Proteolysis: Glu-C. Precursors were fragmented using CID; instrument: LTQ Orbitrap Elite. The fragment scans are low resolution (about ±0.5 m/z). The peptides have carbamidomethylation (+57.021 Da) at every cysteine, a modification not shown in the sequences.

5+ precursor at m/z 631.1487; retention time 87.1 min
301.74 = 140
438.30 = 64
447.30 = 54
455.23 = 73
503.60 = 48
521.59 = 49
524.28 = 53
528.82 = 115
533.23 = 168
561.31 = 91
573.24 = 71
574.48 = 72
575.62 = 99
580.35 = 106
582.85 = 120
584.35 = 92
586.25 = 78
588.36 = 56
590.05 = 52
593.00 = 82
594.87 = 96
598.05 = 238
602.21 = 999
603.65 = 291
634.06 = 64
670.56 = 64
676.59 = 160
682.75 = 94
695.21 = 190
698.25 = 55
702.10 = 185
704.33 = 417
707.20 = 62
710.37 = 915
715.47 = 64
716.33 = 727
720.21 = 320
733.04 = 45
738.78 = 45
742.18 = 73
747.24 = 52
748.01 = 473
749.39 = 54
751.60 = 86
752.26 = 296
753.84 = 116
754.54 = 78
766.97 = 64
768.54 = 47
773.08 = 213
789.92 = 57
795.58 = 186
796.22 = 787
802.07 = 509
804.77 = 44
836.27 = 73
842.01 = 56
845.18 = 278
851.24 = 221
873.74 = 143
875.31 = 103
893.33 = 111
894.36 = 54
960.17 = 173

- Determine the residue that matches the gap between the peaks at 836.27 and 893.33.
  Delta = 57.06; match: glycine (G) (residue mass 57.02).

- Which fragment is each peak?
  301.74	y5++ or b5-H2O++
582.85	b15+++
584.35	y5-H2O
602.21	y5
704.33	y13++
716.33	b19+++
749.39	y6
773.08	b21+++
802.07	b22+++ or y22+++
836.27	y7
873.74	b15++ or y16-H2O++
893.33	y8
894.36	y8 iso1

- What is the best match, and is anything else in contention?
  #1 TRYAKQQASLKLPLFPTTTIGSFPQTKE [very high, 99%]

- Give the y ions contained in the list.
  y5, y6, y7, y8 and y13.

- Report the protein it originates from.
  Probable 5-methyltetrahydropteroyltriglutamate--homocysteine methyltransferase (met26, Q9UT19), residues 423 to 450.

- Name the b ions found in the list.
  b15, b19 and b21.